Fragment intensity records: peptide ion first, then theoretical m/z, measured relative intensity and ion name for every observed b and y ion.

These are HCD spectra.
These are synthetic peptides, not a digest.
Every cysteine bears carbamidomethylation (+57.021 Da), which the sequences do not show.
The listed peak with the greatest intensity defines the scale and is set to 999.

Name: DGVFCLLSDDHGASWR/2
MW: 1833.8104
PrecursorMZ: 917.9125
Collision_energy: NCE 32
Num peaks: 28
173.0557 70 b2
175.1190 210 y1
272.1241 769 b3
361.1983 90 y2
419.1925 160 b4
448.2303 170 y3
515.7205 40 y9(2+)
519.2674 80 y4
572.2625 80 y10(2+)
576.2889 320 y5
579.2231 140 b5
628.8046 70 y11(2+)
692.3073 130 b6
708.8199 210 y12(2+)
713.3478 869 y6
782.3541 300 y13(2+)
805.3913 50 b7
828.3748 340 y7
831.8883 30 y14(2+)
860.3990 80 y15(2+)
943.4017 300 y8
1007.4503 20 b9
1030.4337 999 y9
1143.5178 739 y10
1256.6018 390 y11
1259.5361 30 b11
1416.6324 320 y12
1563.7009 130 y13

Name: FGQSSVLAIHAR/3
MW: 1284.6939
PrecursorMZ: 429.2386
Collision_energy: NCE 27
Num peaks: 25
175.1190 100 y1
192.1111 80 y3(2+)
205.0972 290 b2
246.1561 160 y2
248.6532 120 y4(2+)
284.1717 140 y5(2+)
333.1557 130 b3
340.7137 320 y6(2+)
383.2150 589 y3
390.2480 130 y7(2+)
420.1878 40 b4
433.7640 150 y8(2+)
477.2800 380 y9(2+)
496.2990 519 y4
507.2198 20 b5
541.3093 110 y10(2+)
567.3362 999 y5
569.8200 330 y11(2+)
606.2882 40 b6
680.4202 909 y6
719.3723 20 b7
779.4886 210 y7
790.4094 20 b8
866.5207 200 y8
953.5527 300 y9

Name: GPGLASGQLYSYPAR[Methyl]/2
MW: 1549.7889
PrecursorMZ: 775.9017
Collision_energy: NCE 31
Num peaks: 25
155.0815 150 b2
189.1346 90 y1
212.1030 450 b3
260.1717 10 y2
325.1870 170 b4
357.2245 300 y3
396.2242 190 b5
483.2562 50 b6
520.2878 140 y4
540.2776 30 b7
607.3198 320 y5
668.3362 30 b8
670.3539 10 y12(2+)
747.3910 90 y14(2+)
770.3832 500 y6
781.4203 40 b9
883.4672 390 y7
944.4836 20 b10
1011.5258 160 y8
1031.5156 10 b11
1068.5472 529 y9
1155.5793 999 y10
1226.6165 899 y11
1339.7004 40 y12
1396.7219 140 y13

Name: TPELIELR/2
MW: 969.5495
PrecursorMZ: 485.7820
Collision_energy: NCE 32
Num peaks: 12
175.1190 280 y1
199.1077 470 b2
288.2030 420 y2
328.1503 180 b3
417.2456 320 y3
435.2582 889 y7(2+)
441.2344 70 b4
530.3297 559 y4
554.3184 20 b5
643.4138 959 y5
772.4564 999 y6
869.5091 190 y7

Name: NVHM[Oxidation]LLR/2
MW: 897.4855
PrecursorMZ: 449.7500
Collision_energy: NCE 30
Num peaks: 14
175.1190 190 y1
214.1186 130 b2
288.2030 60 y2
306.1521 20 b5(2+)
343.1943 999 y5(2+)
351.1775 150 b3
392.7285 200 y6(2+)
401.2871 180 y3
498.2129 40 b4
548.3225 330 y4
611.2970 40 b5
685.3814 629 y5
724.3810 20 b6
784.4498 20 y6

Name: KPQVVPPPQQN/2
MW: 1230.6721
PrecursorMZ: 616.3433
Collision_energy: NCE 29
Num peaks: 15
133.0608 30 y1
226.1550 50 b2
261.1194 230 y2
325.2052 490 b6(2+)
373.7316 280 b7(2+)
422.2580 50 b8(2+)
453.2820 140 b4
486.2307 110 y4
550.3166 90 b10(2+)
552.3504 999 b5
583.2834 160 y5
649.4032 170 b6
680.3362 599 y6
746.4559 140 b7
971.5673 390 b9